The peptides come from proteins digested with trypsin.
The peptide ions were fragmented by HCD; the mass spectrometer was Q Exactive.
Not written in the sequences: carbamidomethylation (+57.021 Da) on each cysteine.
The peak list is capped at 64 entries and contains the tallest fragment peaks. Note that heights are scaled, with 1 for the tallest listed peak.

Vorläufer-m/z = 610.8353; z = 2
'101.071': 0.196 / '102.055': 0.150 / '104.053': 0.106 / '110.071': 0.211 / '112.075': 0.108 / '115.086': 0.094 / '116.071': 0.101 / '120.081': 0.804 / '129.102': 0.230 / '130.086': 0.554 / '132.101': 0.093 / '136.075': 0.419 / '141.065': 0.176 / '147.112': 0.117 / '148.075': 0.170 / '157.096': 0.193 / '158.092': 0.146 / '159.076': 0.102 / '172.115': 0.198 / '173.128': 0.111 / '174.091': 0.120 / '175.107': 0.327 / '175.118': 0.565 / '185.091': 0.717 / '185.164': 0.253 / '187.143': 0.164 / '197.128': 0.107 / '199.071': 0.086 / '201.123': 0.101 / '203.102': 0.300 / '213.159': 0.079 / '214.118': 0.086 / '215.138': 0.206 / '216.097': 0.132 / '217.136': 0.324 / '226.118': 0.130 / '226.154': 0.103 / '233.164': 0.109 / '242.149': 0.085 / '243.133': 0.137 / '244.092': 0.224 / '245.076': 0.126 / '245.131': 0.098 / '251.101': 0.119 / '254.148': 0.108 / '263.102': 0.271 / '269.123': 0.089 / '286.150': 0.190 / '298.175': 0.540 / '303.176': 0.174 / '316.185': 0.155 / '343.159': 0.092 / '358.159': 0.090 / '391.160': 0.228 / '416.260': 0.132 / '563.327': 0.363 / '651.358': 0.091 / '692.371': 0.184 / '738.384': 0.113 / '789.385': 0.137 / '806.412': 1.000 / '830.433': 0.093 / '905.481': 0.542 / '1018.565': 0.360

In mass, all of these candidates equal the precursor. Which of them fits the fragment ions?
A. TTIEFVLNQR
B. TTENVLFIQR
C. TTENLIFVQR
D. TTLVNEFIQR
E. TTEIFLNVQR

D, namely TTLVNEFIQR. Ion matches (b and y): 6 for A, 6 for B, 4 for C, 10 for D and 4 for E.

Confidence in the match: firm
Assignments: [(175.118, "y1"), (303.176, "y2"), (416.260, "y3"), (563.327, "y4"), (692.371, "y5"), (806.412, "y6"), (905.481, "y7"), (1018.565, "y8"), (203.102, "b2"), (316.185, "b3"), (158.092, "y1-NH3"), (286.150, "y2-NH3"), (789.385, "y6-NH3"), (185.091, "b2-H2O"), (298.175, "b3-H2O"), (175.107, "a2"), (185.164, "internal-LV-CO"), (187.143, "internal-TL-CO"), (197.128, "internal-TL-H2O"), (213.159, "internal-LV"), (214.118, "internal-VN"), (215.138, "internal-TL"), (216.097, "internal-NE-CO"), (242.149, "internal-IQ"), (244.092, "internal-NE"), (343.159, "internal-VNE"), (391.160, "internal-NEF"), (101.071, "immonium Q"), (102.055, "immonium E"), (120.081, "immonium F")]